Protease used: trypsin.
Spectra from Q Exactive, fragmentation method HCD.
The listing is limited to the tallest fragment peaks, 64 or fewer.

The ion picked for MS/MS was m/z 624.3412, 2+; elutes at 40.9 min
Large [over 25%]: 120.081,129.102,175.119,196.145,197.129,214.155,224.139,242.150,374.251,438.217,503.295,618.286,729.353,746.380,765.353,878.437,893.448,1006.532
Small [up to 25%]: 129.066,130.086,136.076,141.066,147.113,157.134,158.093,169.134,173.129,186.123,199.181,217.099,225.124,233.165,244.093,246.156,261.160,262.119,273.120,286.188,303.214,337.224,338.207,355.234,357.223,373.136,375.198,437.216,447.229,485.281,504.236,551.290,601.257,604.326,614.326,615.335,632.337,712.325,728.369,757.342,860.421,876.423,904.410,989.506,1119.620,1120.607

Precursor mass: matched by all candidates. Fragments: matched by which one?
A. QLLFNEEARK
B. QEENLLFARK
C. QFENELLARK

Which one? A, QLLFNEEARK.

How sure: 0.99
Labelled peaks:
mz,ion
147.113,y1
303.214,y2
374.251,y3
503.295,y4
632.337,y5
746.380,y6
893.448,y7
447.229,y7²⁺
1006.532,y8
1119.620,y9
242.150,b2
355.234,b3
551.290,b9²⁺
129.102,y1-H2O
130.086,y1-NH3
286.188,y2-NH3
357.223,y3-NH3
614.326,y5-H2O
729.353,y6-NH3
876.423,y7-NH3
989.506,y8-NH3
224.139,b2-H2O
225.124,b2-NH3
337.224,b3-H2O
338.207,b3-NH3
485.281,b4-NH3
728.369,b6-NH3
214.155,a2
615.335,prec-H2O²⁺
233.165,internal-LF-CO
244.093,internal-NE
261.160,internal-LF
262.119,internal-FN
373.136,internal-NEE
120.081,immonium F